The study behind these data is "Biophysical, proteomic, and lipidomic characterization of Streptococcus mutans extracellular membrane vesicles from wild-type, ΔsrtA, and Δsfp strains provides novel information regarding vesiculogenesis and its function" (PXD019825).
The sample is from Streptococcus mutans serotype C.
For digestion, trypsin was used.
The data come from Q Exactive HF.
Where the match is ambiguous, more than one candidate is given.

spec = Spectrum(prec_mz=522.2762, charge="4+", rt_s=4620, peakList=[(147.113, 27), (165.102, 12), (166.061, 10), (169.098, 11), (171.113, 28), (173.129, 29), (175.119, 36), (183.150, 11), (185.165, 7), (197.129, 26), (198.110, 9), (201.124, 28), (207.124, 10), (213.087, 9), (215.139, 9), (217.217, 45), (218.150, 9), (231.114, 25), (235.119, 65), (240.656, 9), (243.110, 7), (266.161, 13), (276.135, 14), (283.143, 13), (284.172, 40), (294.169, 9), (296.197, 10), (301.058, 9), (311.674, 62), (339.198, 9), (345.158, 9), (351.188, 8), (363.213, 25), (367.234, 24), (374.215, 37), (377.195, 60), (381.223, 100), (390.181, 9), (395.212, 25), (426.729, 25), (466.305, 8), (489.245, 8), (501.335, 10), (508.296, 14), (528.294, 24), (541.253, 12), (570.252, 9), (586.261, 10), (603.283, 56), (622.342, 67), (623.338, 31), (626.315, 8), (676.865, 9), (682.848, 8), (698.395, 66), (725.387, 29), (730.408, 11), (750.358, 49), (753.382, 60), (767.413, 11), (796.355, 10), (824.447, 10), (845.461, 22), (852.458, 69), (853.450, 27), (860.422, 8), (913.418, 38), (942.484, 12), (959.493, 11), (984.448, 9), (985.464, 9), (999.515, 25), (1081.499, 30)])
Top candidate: RHTLNMVFQNFGLFPHK
Certainty: 99%
Could also be: none close
Mods: none; Elemental formula: C97H144N28O22S; Monoisotopic mass: 2085.0731 Da; Intensity explained: 60%; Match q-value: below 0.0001; Measured neutral mass: 2085.076 Da; Order not shown by the fragments: R1-H2, G12-L13
Peak annotations: 381.223 is y3, 852.458 is b7, 622.342 is b5, 698.395 is y6, 235.119 is int PH, 311.674 is b5^2, 753.382 is b6, 377.195 is b6^2, 284.172 is y2, 725.387 is a6, 171.113 is int GL, 853.450 is b14^2, 147.113 is y1, 197.129 is int TL-H2O, 231.114 is int MV, 426.729 is b7^2, 363.213 is y3-H2O, 395.212 is b3, 999.515 is b8, 528.294 is y4, 845.461 is y7, 508.296 is b4, 276.135 is int FQ, 266.161 is y2-H2O, 942.484 is y8-NH3, 959.493 is y8, 207.124 is int PH-CO, 215.139 is int TL, 345.158 is int NMV, 294.169 is b2, 198.110 is b3^2, 489.245 is int VFQN, 243.110 is int QN